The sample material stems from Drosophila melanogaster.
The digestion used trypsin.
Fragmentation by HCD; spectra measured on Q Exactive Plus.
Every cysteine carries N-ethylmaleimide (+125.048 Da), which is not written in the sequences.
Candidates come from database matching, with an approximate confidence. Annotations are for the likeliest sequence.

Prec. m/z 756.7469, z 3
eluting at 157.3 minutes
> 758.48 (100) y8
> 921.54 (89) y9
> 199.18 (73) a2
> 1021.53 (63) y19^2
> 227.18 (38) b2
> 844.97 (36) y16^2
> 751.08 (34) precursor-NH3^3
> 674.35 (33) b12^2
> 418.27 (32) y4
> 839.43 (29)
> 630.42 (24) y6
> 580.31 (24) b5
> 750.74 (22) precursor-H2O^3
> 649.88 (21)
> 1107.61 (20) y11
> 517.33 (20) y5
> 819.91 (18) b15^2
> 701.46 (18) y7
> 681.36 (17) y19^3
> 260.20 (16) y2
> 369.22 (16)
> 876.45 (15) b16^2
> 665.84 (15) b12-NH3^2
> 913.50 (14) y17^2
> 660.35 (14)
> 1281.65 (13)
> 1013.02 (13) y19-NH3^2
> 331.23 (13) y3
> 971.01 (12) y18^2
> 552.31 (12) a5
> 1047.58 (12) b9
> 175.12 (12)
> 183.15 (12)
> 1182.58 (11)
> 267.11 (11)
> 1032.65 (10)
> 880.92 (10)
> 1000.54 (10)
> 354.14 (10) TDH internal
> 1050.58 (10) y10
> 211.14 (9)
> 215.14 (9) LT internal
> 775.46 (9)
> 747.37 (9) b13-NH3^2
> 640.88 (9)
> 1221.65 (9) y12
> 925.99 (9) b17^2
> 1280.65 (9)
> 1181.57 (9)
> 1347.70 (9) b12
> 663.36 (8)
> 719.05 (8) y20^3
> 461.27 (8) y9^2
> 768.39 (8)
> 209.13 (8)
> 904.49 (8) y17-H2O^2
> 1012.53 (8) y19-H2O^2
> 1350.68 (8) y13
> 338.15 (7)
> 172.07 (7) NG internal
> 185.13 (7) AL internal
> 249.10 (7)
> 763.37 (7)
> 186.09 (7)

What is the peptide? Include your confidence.
1. LLTDHPKLENGEYGALVSALK, high